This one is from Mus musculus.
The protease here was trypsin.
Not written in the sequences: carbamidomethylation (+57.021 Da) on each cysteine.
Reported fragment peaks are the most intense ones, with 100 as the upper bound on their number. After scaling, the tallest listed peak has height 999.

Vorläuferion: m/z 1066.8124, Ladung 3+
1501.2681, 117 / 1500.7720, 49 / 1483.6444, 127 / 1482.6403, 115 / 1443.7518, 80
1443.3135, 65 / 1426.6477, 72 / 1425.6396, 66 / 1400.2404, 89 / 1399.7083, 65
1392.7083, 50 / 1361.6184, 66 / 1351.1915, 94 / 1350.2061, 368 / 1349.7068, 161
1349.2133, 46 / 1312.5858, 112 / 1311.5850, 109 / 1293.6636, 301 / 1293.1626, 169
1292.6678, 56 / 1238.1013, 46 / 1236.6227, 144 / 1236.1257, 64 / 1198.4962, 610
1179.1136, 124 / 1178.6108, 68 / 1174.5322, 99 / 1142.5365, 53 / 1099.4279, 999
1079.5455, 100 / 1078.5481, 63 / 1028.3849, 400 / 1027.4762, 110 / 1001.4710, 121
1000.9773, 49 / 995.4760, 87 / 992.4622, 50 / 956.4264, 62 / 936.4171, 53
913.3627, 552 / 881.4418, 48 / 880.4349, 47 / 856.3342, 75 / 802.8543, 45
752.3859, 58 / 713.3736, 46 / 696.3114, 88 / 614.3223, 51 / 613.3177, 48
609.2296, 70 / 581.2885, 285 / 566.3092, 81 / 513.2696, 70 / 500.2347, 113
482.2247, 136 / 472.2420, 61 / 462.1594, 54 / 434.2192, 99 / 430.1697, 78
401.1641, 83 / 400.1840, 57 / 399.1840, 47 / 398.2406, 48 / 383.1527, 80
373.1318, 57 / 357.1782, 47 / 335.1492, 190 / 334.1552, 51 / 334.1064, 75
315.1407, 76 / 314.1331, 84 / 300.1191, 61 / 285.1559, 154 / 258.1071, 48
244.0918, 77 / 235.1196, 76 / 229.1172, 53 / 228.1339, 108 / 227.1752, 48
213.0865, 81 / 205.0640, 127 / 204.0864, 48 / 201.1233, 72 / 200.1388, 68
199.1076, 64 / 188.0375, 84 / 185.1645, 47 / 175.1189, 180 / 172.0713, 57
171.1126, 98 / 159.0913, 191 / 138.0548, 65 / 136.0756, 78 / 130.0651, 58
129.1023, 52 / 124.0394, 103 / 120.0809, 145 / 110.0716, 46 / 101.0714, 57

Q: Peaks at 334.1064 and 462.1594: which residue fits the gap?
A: Taking the difference yields 128.0530, in agreement with glutamine (Q), residue mass 128.0586.

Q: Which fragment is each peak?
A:
- y(1) +R, 175.12
- y(2) +C, 335.15
- y(3) +V, 434.22
- y(4) +F, 581.29
- y(5) +D, 696.31
- y(6) +C, 856.33
- y(7) +G, 913.36
- y(8) +D, 1028.38
- y(9) +A, 1099.43
- y(10) +V, 1198.50
- y(11) +L, 1311.59
- y(12) +N, 1425.64
- y(13) +G, 1482.64
- b(2) +GM(ox), 205.06
- b(3) +E, 334.11
- b(4) +Q, 462.16
- b(5) +F, 609.23
- b(8) +PHL, 956.43
- b(9) +A, 1027.48
- b(10) +F, 1174.53
- b(17)++, 1000.98
- b(17)-NH3++, 992.46
- LG internal, 171.11
- GN internal, 172.07
- NL-CO internal, 200.14
- DL-CO internal, 201.12
- NL internal, 228.13
- DL internal, 229.12
- PH internal, 235.12
- QD internal, 244.09
- EQ internal, 258.11
- LGN internal, 285.16
- FW internal, 334.16
- QDL internal, 357.18
- LGNL internal, 398.24
- DLGN internal, 400.18
- WQD internal, 430.17
- PHLAF internal, 566.31
- PHLAFW internal, 752.39
- imm Q, 101.07
- imm H, 110.07
- imm F, 120.08
- imm W, 159.09
- y(11) M+1, 1312.59
- y(12) M+1, 1426.65
- y(13) M+1, 1483.64

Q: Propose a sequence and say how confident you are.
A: {"GM(ox)EQFPHLAFWQDLGNLVADGCDFVCR": "99%"}

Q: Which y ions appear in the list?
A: y1, y2, y3, y4, y5, y6, y7, y8, y9, y10, y11, y12 and y13.

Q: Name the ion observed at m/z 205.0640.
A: The identity of the m/z 205.0640 peak is b(2): the first 2 residues (GM), charge 1+.

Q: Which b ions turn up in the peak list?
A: b2, b3, b4, b5, b8, b9, b10 and b17.